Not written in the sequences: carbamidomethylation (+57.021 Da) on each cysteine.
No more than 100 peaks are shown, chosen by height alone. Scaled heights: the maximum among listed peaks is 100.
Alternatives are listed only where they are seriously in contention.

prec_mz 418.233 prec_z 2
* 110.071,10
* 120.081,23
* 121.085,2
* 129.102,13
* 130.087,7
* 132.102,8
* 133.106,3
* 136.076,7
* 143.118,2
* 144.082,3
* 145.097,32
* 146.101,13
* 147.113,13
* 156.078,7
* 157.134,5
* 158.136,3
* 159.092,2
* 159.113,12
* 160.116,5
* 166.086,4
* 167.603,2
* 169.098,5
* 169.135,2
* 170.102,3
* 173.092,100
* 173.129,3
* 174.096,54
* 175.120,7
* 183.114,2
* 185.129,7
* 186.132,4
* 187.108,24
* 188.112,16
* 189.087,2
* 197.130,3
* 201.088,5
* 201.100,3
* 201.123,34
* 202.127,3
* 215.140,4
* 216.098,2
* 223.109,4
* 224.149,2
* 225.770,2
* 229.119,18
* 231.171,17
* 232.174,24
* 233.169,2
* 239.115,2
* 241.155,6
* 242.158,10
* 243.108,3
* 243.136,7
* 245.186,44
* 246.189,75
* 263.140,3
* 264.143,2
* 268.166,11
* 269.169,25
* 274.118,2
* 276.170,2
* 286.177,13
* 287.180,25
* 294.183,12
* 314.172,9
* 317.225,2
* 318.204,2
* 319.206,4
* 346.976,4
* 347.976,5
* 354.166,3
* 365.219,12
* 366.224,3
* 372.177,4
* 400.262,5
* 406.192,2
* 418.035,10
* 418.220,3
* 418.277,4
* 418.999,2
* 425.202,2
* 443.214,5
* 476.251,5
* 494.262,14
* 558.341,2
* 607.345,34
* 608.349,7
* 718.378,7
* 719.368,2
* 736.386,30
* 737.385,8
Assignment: VEIEAFK
Estimated confidence: 99%
Mods: none
Theoretical neutral mass: 834.4487 Da
Bonds covered: 6 of 6
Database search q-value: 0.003
Protein match: Maleylacetoacetate isomerase (gstz1, Q6DGL3)
Position in protein: 198-204
Species: Danio rerio
Measured neutral mass: 834.451 Da
Stretches of unproven order: none
Fragment annotation:
- 120.081: immonium F
- 121.085: immonium F isotope
- 129.102: y(1)-H2O
- 130.087: y(1)-NH3
- 147.113: y(1)
- 201.123: a(2)
- 202.127: a(2) isotope
- 229.119: b(2)
- 276.170: y(2)-H2O
- 294.183: y(2)
- 314.172: int. IEA
- 354.166: int. EIE-H2O
- 365.219: y(3)
- 366.224: y(3) isotope
- 372.177: int. EIE
- 443.214: int. EIEA
- 476.251: y(4)-H2O
- 494.262: y(4)
- 607.345: y(5)
- 608.349: y(5) isotope
- 718.378: y(6)-H2O
- 719.368: y(6)-NH3
- 736.386: y(6)
- 737.385: y(6) isotope

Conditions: Source organism: Danio rerio. The sample: material: gut; genotype: wild type. Proteins were proteolysed with trypsin. MS instrument: Orbitrap Exploris 480 | fragmentation: HCD.